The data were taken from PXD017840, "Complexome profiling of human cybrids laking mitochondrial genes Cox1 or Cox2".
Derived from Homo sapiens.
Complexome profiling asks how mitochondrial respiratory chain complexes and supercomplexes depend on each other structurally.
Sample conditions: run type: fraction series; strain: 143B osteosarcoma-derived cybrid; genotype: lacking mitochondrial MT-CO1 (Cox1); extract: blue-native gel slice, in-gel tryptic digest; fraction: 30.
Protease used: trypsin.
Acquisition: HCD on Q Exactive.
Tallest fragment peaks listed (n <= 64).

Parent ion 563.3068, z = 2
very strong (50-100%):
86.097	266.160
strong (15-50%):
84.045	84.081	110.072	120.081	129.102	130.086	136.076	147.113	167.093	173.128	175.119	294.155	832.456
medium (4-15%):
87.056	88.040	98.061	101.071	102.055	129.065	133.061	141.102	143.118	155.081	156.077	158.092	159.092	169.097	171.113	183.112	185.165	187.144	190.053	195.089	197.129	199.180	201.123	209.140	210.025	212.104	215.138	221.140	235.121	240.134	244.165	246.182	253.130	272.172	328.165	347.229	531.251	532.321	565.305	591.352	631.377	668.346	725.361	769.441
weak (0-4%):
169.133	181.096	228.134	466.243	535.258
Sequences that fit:
1) [Carbamidomethyl]-HVPGSPFTVK (possible, 55%)
2) H[Carbamidomethyl]VPGSPFTVK (unlikely, 30%)
Ion assignments, assuming the first:
147.113 → y1
246.182 → y2
347.229 → y3
591.352 → y5
832.456 → y8
195.089 → b1
294.155 → b2
535.258 → b5
129.102 → y1-18
130.086 → y1-17
167.093 → a1
266.160 → a2
84.081 → K-17 immonium
110.072 → H immonium
120.081 → F immonium